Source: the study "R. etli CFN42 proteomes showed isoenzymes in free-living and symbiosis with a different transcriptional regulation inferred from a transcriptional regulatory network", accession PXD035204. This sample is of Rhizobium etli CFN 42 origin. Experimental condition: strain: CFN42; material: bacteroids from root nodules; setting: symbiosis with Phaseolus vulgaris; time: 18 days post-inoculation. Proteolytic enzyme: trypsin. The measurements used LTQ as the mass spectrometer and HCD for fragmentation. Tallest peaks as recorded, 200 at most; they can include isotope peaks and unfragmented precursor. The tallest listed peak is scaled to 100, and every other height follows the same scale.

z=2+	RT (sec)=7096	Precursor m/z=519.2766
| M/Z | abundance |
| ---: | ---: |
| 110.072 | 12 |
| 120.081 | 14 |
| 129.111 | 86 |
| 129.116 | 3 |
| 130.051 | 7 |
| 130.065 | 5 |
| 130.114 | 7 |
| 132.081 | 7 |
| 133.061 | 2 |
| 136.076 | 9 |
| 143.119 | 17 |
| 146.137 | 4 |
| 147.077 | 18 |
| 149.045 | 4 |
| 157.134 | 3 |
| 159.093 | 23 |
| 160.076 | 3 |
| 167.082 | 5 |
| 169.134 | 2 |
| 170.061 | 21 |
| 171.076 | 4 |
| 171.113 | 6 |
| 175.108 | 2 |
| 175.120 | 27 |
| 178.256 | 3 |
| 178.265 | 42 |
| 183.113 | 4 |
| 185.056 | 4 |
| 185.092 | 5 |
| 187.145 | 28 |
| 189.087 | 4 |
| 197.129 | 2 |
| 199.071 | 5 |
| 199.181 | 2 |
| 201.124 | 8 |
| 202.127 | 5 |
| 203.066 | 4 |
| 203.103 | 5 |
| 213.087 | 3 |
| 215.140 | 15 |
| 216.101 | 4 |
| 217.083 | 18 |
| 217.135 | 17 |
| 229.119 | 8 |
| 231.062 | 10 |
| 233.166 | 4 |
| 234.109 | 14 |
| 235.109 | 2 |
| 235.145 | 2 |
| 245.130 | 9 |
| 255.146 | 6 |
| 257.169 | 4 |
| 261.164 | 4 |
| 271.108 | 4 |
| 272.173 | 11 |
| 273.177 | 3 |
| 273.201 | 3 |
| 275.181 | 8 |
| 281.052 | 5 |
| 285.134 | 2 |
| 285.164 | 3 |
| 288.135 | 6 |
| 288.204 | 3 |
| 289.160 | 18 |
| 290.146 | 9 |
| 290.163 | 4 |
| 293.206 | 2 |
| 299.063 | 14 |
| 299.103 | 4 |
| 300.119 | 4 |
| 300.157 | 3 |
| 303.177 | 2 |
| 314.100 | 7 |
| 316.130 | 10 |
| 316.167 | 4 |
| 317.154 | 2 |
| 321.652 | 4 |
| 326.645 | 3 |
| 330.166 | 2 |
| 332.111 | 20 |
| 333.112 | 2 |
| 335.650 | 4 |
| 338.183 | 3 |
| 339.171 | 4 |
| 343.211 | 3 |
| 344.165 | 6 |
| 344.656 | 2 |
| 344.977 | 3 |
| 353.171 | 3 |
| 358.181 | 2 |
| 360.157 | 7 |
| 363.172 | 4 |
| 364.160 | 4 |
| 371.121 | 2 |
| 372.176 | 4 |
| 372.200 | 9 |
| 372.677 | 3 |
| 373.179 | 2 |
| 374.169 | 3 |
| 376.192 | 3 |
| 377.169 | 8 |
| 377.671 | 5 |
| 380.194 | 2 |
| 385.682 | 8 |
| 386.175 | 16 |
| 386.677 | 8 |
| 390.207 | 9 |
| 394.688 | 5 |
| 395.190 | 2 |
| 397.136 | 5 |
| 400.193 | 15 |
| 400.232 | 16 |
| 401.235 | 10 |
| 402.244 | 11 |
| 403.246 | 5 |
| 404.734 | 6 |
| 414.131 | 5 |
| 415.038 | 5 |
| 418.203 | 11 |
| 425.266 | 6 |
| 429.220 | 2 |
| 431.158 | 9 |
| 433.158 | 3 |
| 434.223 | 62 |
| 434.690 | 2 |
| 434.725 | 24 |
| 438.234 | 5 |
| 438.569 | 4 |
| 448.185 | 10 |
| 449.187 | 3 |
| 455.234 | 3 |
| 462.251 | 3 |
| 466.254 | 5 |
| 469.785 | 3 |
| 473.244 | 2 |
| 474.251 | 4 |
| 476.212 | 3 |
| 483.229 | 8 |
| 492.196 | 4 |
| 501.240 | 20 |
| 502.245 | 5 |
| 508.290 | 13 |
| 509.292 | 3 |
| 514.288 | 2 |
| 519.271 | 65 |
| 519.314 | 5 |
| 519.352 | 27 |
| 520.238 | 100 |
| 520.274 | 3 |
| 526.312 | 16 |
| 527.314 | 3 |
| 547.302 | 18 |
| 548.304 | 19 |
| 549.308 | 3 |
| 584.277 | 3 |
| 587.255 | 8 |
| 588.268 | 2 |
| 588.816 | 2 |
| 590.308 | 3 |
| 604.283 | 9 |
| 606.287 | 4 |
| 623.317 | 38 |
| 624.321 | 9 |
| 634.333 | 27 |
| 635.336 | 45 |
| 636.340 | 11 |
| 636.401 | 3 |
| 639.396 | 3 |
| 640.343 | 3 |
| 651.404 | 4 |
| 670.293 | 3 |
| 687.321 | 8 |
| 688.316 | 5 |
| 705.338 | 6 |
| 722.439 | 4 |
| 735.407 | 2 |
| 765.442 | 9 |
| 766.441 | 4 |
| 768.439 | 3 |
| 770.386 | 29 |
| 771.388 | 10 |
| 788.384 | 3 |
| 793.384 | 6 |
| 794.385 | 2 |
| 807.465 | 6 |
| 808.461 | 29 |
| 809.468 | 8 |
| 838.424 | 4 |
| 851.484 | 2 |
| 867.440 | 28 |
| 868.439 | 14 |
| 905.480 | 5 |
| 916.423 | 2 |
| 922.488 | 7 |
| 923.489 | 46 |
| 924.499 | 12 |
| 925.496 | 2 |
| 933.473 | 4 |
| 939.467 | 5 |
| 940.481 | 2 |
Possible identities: {"GLPFDAVYR": "98%"}
Modified residues: none
Elemental formula: C49H72N12O13
Precursor mass error: +4.3 ppm
Share of listed intensity explained: 17%
Backbone bonds with an ion: 6 of 8
Protein match: Calcineurin-like phosphoesterase domain-containing protein (NXC12_CH03257, A0AAN1BHM5)
Protein's organism: Rhizobium etli
Neutral mass: 1036.539 Da
Order taken from the database: G1-L2, A6-V7
Interpreted peaks: immonium F = 120.081, immonium Y = 136.076, a2 = 143.119, b2 = 171.113, y1 = 175.120, y2 = 338.183, y7(2+) = 434.223, y7(2+) iso1 = 434.725, y4 = 508.290, y4 iso1 = 509.292, y5-NH3 = 606.287, y5 = 623.317, y5 iso1 = 624.321, y6 = 770.386, y6 iso1 = 771.388, y7 = 867.440, y7 iso1 = 868.439